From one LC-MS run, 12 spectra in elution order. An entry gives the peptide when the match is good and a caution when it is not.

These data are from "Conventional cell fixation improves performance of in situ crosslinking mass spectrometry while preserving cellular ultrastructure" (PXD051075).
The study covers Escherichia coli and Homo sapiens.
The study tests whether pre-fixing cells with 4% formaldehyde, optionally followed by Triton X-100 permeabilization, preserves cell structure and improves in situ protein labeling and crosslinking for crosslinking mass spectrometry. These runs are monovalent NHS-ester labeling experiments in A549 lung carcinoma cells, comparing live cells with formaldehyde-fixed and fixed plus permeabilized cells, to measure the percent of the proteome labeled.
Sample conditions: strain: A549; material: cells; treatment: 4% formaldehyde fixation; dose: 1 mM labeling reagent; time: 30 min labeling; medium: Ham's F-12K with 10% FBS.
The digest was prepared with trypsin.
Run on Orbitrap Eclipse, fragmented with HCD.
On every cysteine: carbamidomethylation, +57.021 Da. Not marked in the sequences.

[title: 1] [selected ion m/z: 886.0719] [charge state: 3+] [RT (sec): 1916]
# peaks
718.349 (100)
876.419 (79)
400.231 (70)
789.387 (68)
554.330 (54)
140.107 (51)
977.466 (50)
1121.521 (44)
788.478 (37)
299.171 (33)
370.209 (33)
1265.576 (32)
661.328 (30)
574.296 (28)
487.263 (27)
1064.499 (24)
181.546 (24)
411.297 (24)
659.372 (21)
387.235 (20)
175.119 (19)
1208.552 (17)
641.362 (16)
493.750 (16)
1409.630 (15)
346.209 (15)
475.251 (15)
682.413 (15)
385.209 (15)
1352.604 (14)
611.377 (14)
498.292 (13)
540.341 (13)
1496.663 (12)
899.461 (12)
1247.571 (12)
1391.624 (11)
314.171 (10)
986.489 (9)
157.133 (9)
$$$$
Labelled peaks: 157.133 is a1 | 175.119 is y1 | 299.171 is b2 | 370.209 is b3 | 400.231 is y4 | 487.263 is y5 | 493.750 is b9++ | 554.330 is b4 | 574.296 is y6 | 641.362 is b5 | 661.328 is y7 | 718.349 is y8 | 789.387 is y9 | 876.419 is y10 | 899.461 is b8 | 977.466 is y11 | 986.489 is b9 | 1064.499 is y12 | 1121.521 is y13 | 1208.552 is y14 | 1265.576 is y15 | 1352.604 is y16 | 1409.630 is y17 | 1496.663 is y18
Best match: [+56.0262]-KNAK[+56.0262]SSGNSSSSGSGSGSTSAGSSSPGAR
Assignment confidence: 85%
Modifications: propionylation on the N-terminus and propionylation on K4 | Monoisotopic mass: 2655.1968 Da | Bonds covered: 22 of 28

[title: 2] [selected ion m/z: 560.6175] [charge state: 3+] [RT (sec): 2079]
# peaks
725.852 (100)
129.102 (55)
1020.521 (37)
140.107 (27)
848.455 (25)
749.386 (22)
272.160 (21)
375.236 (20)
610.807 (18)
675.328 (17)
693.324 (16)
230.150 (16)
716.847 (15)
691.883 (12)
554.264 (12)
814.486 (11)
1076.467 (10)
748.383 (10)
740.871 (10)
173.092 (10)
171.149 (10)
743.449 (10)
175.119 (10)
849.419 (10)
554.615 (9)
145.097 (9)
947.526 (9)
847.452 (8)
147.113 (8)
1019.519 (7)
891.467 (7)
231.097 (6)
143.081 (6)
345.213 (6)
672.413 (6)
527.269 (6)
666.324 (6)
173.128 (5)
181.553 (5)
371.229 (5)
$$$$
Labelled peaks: 175.119 is y1 | 230.150 is b2 | 375.236 is y3 | 554.264 is y9++ | 554.615 is prec-H2O+++ | 610.807 is y10++ | 666.324 is y11-H2O++ | 675.328 is y11++ | 716.847 is y12-H2O++ | 725.852 is y12++
Best match: TKTEISEMNRN[+0.9840]ISR
Assignment confidence: 75%
Close rivals: TKTEISEMN[+0.9840]RNISR (confidence 10%)
Same sequence; the site is what is uncertain.

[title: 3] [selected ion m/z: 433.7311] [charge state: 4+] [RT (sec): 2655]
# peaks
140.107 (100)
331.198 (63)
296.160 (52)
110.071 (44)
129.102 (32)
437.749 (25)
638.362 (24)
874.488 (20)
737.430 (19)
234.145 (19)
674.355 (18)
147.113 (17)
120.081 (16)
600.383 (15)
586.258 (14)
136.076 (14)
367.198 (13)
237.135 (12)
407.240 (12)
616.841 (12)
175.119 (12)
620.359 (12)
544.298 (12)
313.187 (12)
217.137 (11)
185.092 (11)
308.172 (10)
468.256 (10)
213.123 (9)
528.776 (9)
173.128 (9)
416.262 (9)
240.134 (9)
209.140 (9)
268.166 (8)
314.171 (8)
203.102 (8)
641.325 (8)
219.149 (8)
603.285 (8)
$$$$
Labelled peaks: 110.071 is H immonium | 129.102 is y1-H2O | 147.113 is y1 | 185.092 is int. PS | 203.102 is int. TT | 209.140 is int. VH-CO | 234.145 is y2 | 237.135 is int. VH | 296.160 is b2-H2O | 308.172 is int. GIH | 313.187 is y3-H2O | 314.171 is b2 | 331.198 is y3 | 367.198 is b3-H2O | 407.240 is int. HVGI | 437.749 is y8++ | 468.256 is y4 | 616.841 is y12++ | 638.362 is y6 | 674.355 is y13++ | 737.430 is y7 | 874.488 is y8
Best match: EK[+56.0262]AN[+0.9840]GTTVHVGIHPSK
Assignment confidence: 90%
Modifications: propionylation on K2 and deamidation on N4 | Monoisotopic mass: 1730.8951 Da | Bonds covered: 10 of 15

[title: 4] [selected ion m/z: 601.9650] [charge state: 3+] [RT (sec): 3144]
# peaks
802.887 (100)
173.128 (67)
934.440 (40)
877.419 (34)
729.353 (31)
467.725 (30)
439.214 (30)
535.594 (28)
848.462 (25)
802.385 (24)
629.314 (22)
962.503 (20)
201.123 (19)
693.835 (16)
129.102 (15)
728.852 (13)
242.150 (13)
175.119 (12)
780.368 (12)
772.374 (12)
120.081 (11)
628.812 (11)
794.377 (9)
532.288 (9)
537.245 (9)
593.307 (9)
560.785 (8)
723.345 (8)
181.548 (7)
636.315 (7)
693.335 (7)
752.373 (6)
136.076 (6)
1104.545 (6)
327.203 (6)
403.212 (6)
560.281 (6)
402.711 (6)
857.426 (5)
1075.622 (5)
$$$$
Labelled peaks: 120.081 is F immonium | 173.128 is a2 | 175.119 is y1 | 201.123 is b2 | 402.711 is y5++ | 403.212 is y5++ isotope | 560.281 is y8++ | 628.812 is y9++ | 693.335 is y10++ | 728.852 is y11++ | 802.385 is y12++
Best match: TVFAEHISDECK[+56.0262]RR
Assignment confidence: 85%
Modifications: propionylation on K12 | Monoisotopic mass: 1802.8734 Da | Bonds covered: 7 of 13

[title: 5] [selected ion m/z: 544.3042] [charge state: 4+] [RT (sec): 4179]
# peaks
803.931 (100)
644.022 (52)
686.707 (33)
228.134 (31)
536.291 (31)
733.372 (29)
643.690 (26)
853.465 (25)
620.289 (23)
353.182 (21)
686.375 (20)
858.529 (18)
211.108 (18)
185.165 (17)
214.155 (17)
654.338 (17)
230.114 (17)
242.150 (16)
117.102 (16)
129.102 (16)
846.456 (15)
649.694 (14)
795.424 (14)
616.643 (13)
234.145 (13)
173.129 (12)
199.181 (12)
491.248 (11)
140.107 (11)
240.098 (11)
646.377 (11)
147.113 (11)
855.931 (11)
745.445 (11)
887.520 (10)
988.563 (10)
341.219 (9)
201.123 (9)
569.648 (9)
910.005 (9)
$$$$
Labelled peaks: 129.102 is y1-H2O | 147.113 is y1 | 211.108 is b2-NH3 | 214.155 is int. QL-CO | 228.134 is b2 | 234.145 is y2 | 242.150 is int. QL | 341.219 is int. QLV | 491.248 is y4 | 536.291 is y13+++ | 620.289 is y5 | 649.694 is y16+++ | 654.338 is y11-H2O++ | 733.372 is y6 | 795.424 is y13-NH3++ | 803.931 is y13++ | 846.456 is y7 | 853.465 is y14++ | 910.005 is y15++
Best match: VQQLVPK[+56.0262]RDHALLEEQSK
Assignment confidence: 85%
Modifications: propionylation on K7 | Monoisotopic mass: 2173.1855 Da | Bonds covered: 10 of 17

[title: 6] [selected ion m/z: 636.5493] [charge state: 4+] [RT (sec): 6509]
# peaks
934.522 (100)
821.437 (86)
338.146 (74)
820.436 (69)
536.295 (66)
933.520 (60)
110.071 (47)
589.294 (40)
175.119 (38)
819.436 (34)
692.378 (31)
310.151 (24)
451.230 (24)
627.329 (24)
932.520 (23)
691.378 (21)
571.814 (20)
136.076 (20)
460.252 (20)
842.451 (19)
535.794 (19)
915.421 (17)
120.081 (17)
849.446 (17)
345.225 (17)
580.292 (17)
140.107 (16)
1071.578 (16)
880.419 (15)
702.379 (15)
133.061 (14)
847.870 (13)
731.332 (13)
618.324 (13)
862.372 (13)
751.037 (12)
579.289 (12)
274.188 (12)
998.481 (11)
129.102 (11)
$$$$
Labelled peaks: 110.071 is H immonium | 120.081 is F immonium | 136.076 is Y immonium | 175.119 is y1 | 274.188 is y2 | 345.225 is y3 | 460.252 is y4 | 589.294 is y5 | 702.379 is y6 | 847.870 is b13++ | 849.446 is y7
Best match: DCQLNAHK[+56.0262]DHQYQFLEDAVR
Assignment confidence: 35%

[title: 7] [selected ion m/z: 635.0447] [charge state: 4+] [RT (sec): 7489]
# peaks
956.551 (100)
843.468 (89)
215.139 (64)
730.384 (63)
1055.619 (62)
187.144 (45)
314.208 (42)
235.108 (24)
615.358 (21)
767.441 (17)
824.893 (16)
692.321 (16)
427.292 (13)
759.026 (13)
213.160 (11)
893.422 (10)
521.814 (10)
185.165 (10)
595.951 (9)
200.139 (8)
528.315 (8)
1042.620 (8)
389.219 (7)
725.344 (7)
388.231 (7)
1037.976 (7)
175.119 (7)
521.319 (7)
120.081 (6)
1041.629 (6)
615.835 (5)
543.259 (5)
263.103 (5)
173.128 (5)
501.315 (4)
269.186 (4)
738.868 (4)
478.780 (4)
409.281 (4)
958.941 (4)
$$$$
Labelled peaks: 120.081 is F immonium | 175.119 is y1 | 235.108 is a2 | 263.103 is b2 | 595.951 is y14+++ | 615.835 is y9++ | 692.321 is y17+++ | 725.344 is y18+++ | 738.868 is y11++ | 759.026 is y19+++ | 824.893 is y13++ | 893.422 is y14++ | 958.941 is y15++ | 1037.976 is y17++
Best match: DFTVSAMHGDMDQK[+56.0262]ERDVIMR
Assignment confidence: 30%

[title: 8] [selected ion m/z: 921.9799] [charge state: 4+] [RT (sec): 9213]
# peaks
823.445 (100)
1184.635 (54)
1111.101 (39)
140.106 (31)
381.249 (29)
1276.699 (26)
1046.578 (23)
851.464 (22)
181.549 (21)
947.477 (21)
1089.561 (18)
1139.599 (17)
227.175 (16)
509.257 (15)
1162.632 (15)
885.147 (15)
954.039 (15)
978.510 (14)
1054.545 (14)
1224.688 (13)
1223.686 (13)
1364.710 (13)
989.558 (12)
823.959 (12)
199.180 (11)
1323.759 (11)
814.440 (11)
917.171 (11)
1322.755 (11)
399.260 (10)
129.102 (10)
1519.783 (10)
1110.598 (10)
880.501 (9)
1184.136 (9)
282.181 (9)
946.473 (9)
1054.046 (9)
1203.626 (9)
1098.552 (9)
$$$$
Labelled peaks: 129.102 is y1-H2O | 946.473 is y18++ | 1054.046 is b21-NH3++ | 1054.545 is b21-NH3++ isotope
Best match: QSKPVTTPEEIAQVATISAN[+0.9840]GDKEIGNIISDAMKK
Assignment confidence: 45%
Close rivals: QSKPVTTPEEIAQVATISANGDKEIGN[+0.9840]IISDAMKK (confidence 10%)
Same sequence; the site is what is uncertain.

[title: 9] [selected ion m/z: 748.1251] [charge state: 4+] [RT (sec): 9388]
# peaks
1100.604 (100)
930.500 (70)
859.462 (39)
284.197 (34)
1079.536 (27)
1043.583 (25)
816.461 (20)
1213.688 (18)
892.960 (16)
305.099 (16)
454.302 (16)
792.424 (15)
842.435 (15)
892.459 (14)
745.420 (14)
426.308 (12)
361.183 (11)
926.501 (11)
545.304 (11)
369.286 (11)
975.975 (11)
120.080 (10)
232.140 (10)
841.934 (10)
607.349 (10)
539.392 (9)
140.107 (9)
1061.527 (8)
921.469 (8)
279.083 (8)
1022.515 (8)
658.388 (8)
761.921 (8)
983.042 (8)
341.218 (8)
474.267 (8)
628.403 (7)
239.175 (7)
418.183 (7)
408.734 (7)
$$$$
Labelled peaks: 120.080 is F immonium | 761.921 is y13++ | 841.934 is y14++ | 842.435 is y14++ isotope | 892.459 is y15++ | 892.960 is y15++ isotope
Best match: FSK[+56.0262]VEDMAELTCLNEASVLHNLKER
Assignment confidence: 35%

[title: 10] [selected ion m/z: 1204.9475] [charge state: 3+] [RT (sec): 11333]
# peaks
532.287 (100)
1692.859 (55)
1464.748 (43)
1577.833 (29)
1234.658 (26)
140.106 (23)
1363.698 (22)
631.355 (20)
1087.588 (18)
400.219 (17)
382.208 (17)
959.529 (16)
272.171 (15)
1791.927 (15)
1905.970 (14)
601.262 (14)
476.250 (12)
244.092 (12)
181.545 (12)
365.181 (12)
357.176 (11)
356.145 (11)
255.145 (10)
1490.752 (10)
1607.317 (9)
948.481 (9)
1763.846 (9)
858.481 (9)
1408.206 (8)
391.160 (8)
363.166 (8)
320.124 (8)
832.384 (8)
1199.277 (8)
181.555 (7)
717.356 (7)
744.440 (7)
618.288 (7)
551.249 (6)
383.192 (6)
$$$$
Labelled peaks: 382.208 is b3-H2O | 383.192 is b3-NH3 | 400.219 is b3 | 551.249 is y5 | 948.481 is y9 | 1199.277 is prec-NH3+++ | 1408.206 is y27++ | 1490.752 is y14 | 1607.317 is y31++ | 1763.846 is y17
Best match: QSK[+56.0262]PVTTPEEIAQVATISAN[+0.9840]GDKEIGNIISDAMK
Assignment confidence: 40%

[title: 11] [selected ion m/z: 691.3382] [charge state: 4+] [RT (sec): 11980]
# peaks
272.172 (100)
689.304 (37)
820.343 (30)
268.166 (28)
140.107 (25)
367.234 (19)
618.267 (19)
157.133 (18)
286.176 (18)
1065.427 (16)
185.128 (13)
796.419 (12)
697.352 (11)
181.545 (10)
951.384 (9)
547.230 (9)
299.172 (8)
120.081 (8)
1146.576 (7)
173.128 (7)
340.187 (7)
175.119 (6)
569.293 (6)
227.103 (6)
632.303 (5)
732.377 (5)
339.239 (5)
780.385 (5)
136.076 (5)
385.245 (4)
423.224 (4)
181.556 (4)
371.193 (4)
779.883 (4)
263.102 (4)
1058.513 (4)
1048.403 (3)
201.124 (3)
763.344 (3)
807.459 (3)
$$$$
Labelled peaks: 120.081 is F immonium | 157.133 is a2 | 173.128 is int. TV-CO | 175.119 is y1 | 185.128 is b2 | 201.124 is int. TV | 227.103 is int. PE | 263.102 is int. FD | 268.166 is b3-H2O | 272.172 is y2 | 286.176 is b3 | 299.172 is int. K[+56.0262]N | 340.187 is int. PEL | 367.234 is b4-H2O | 371.193 is int. DAK[+56.0262] | 385.245 is b4 | 547.230 is y4 | 569.293 is int. PELTQ | 618.267 is y5 | 689.304 is y6 | 697.352 is int. PELTQQ | 807.459 is b8-H2O | 820.343 is y7 | 951.384 is y8 | 1048.403 is y9-NH3 | 1065.427 is y9
Best match: ALTVPELTQQVFDAK[+56.0262]NMMAACDPR
Assignment confidence: 40%

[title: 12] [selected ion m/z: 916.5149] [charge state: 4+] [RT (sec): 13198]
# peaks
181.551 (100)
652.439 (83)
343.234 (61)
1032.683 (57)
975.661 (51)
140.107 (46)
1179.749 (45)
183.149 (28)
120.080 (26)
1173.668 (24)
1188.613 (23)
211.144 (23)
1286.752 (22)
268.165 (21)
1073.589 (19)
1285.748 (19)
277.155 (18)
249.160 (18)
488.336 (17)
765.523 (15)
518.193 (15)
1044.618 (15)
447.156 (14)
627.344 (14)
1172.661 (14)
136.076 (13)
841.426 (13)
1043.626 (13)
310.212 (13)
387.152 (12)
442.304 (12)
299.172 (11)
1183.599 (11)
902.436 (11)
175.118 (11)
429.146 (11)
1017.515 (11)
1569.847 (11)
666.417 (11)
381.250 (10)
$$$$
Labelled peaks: 120.080 is F immonium | 136.076 is Y immonium | 183.149 is int. PI-CO | 211.144 is int. PI | 249.160 is a2 | 268.165 is int. GPI | 277.155 is b2 | 310.212 is int. PIV | 343.234 is y3 | 381.250 is int. GPIL | 387.152 is int. QEE | 442.304 is y4 | 488.336 is y9++ | 518.193 is int. MQEE | 627.344 is b6-H2O | 652.439 is y6 | 666.417 is int. PK[+56.0262]TK[+56.0262]V | 765.523 is y7 | 975.661 is y9 | 1032.683 is y10 | 1073.589 is b10 | 1179.749 is y11 | 1188.613 is b11
Best match: YIAPTVLTDVDPK[+56.0262]TK[+56.0262]VMQEEIFGPILPIVPVK
Assignment confidence: 35%